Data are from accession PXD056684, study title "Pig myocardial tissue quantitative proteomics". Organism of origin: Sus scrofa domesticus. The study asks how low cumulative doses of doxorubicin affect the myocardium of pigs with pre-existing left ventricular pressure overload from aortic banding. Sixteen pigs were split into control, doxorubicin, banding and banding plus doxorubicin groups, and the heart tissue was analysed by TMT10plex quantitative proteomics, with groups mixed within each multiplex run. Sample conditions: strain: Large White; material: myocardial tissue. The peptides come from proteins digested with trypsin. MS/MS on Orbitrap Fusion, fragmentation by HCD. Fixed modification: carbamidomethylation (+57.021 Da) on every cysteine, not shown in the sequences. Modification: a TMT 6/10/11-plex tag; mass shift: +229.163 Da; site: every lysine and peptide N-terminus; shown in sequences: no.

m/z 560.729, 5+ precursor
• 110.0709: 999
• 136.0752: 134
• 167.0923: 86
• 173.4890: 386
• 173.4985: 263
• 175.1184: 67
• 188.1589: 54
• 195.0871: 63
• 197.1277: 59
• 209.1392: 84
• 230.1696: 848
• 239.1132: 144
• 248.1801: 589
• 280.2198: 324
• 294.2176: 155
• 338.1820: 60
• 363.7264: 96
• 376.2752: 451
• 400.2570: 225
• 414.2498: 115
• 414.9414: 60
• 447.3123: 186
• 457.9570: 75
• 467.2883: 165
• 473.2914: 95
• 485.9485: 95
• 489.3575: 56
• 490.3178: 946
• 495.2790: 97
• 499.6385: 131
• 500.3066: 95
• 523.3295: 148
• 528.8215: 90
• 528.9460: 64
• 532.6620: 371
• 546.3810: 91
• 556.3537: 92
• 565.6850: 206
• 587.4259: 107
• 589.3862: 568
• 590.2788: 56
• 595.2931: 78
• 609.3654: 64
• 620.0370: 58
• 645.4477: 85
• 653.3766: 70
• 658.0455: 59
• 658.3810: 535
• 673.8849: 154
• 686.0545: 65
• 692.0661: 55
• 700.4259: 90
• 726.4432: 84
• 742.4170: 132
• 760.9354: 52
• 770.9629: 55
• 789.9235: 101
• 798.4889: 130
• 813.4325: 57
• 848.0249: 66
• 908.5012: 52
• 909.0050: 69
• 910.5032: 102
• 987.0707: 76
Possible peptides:
  KPDNKEPVVYDTHVNK [99%]
PTMs: only the fixed ones | Monoisotopic mass: 2798.6102 Da | Intensity explained: 62% | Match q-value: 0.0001 | Neutral mass: 2798.609 Da
Peak annotations:
110.07  imm H
136.08  imm Y
197.13  int PV
230.17  cleaved tag
239.11  int TH
294.22  b1++
338.18  int THV
363.73  y4++
376.28  y1
400.26  b3++
414.25  y5++
467.29  b6+++
473.29  y2-NH3
490.32  y2
499.64  b7+++
532.66  b8+++
565.69  b9+++
587.43  b1
589.39  y3
620.04  b10+++
658.38  b11+++
692.07  b12+++
700.43  b6++
726.44  y4
798.49  b8++
813.43  int PDNKE
848.02  b9++
987.07  b11++